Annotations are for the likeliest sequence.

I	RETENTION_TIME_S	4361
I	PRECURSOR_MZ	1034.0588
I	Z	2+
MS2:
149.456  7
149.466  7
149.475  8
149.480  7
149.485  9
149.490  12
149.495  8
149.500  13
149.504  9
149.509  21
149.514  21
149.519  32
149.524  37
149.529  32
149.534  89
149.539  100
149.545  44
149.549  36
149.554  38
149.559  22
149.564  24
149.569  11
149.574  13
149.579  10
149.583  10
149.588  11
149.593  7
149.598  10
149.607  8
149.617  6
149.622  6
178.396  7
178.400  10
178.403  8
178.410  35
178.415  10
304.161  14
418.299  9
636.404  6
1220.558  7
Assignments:
mz,ion
304.16,y2
418.30,b1
636.40,b3
Proposed peptide: (tmtpro)-LFALVGSGASVNDLDER, probability 30%
Measured neutral mass: 2066.103 Da

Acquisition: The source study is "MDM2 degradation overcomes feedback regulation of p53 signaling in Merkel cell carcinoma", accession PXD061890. The sample originates from Homo sapiens. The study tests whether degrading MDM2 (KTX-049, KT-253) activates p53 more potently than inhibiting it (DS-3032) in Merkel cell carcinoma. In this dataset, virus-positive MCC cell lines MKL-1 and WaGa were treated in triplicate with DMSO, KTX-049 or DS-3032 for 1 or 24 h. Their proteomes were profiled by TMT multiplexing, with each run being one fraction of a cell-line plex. Peptides were generated by digestion with trypsin. Peptides were fragmented with HCD and the spectra were recorded on Orbitrap Fusion Lumos.